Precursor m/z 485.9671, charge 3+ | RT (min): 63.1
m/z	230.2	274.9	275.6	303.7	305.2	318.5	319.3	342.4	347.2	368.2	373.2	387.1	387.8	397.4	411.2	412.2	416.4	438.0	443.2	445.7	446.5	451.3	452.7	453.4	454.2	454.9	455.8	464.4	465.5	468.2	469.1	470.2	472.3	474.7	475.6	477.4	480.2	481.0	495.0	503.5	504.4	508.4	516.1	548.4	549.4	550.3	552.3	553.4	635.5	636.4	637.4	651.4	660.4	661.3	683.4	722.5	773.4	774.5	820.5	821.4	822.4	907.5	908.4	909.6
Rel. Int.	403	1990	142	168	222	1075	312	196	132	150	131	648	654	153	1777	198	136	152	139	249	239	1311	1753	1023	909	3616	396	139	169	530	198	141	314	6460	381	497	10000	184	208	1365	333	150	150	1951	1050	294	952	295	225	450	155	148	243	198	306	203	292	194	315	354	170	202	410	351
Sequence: (tmtpro)-MLSGQALK(tmtpro) (uncertain, 55%)
Peak identities: 318.5 y(3)++, 411.2 b(5)++ or y(5)++, 451.3 y(1)+, 480.2 parent-H2O+++, 503.5 b(7)++, 635.5 y(3)+, 636.4 b(3)+, 637.4 b(3)+ iso1, 820.5 y(5)+, 821.4 b(5)+, 822.4 b(5)+ iso1, 907.5 y(6)+

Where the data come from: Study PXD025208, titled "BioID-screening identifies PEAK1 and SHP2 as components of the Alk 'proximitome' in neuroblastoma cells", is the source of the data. Source species: Homo sapiens. The sample: strain: neuroblastoma cell line expressing inducible ALK-BirA*; material: cells; extract: streptavidin pull-down of biotinylated proteins. The protease used was trypsin. MS instrument: Orbitrap Fusion Lumos | fragmentation: CID. Fragment m/z values are accurate only to about 0.5.